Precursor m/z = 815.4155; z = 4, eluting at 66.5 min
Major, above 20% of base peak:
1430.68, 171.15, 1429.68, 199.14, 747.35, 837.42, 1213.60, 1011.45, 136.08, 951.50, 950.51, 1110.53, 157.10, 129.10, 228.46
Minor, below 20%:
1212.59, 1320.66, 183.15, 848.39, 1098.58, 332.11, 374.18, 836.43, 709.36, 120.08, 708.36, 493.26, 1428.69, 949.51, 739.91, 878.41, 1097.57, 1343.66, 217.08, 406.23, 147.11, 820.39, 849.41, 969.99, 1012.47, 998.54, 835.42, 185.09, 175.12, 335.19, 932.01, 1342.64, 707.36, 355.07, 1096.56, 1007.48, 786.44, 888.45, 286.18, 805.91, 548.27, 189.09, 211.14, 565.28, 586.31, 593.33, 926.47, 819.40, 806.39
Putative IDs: {"SPPSQSVQLNDSLSKELQPIVYTPEDCRK": "90%"}
Modified residues: none
Theoretical neutral mass: 3257.6238 Da
Mass error: +2.8 ppm
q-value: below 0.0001
Protein's organism: Homo sapiens
Explained peaks:
147.11  y1 +K
406.23  y3 +CR
747.35  y6 +PED
374.18  y6^2+
848.39  y7 +T
1011.45  y8 +Y
1110.53  y9 +V
1320.66  y11 +PI
185.09  b2 +SP
849.41  b16^2+
969.99  b18^2+ +LQ
129.10  y1-18
837.42  y14-17^2+
157.10  a2
136.08  imm. Y

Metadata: Sample species: Homo sapiens. Conditions of this sample: strain: HEK-293T; material: nuclear extract; extract: mNeonGreen-Trap immunoprecipitation. The digest was prepared with trypsin. Data were collected with HCD fragmentation on Orbitrap Exploris 480.